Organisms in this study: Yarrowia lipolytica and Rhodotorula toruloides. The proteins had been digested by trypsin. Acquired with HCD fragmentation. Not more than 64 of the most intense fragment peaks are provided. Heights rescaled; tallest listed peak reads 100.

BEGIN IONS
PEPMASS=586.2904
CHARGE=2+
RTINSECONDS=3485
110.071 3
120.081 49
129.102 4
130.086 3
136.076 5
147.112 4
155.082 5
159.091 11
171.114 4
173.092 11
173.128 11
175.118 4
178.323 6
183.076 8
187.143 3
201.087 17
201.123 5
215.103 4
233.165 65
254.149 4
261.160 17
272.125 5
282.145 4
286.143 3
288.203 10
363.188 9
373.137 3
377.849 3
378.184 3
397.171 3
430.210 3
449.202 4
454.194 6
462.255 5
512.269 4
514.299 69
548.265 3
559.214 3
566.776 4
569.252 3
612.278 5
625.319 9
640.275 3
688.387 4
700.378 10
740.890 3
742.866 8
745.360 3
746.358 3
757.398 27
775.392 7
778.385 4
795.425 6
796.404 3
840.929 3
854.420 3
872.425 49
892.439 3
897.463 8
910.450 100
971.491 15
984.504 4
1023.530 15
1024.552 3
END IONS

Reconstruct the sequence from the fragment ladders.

The precursor's neutral mass is 1170.566 Da, given m/z 586.2904 and charge 2+.

For the y series, read from the C-terminus and start from water plus a proton (19.018):
y1 175.118: +156.100 = R
y2 288.203: +113.085 = L/I
y4 514.299: +226.096 = perhaps E + P (order unknown)
y5 700.378: +186.079 = W
y6 757.398: +57.020 = G
y7 872.425: +115.027 = D
y8 971.491: +99.066 = V
End of the y ladder to MH+: 200.08 = perhaps A + E (order unknown)

Result: [200.08 Da]VDGW[226.096 Da]LR, incomplete where a mass is shown. Mass does not tell L from I, so L stands for either.

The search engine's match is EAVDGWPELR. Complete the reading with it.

200.08 Da is EA, whose residues add up to 200.080.
226.096 Da is PE, whose residues add up to 226.095.
Whole peptide: calculated 1170.567 Da, measured 1170.566.

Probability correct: 0.99
Assigned peaks: 159.091: W immonium, 173.092: a2, 175.118: y1, 183.076: b2-H2O, 201.087: b2, 272.125: int(VDG), 282.145: b3-H2O, 288.203: y2, 397.171: b4-H2O, 454.194: b5-H2O, 514.299: y4, 640.275: b6-H2O, 700.378: y5, 757.398: y6, 854.420: y7-H2O, 872.425: y7, 971.491: y8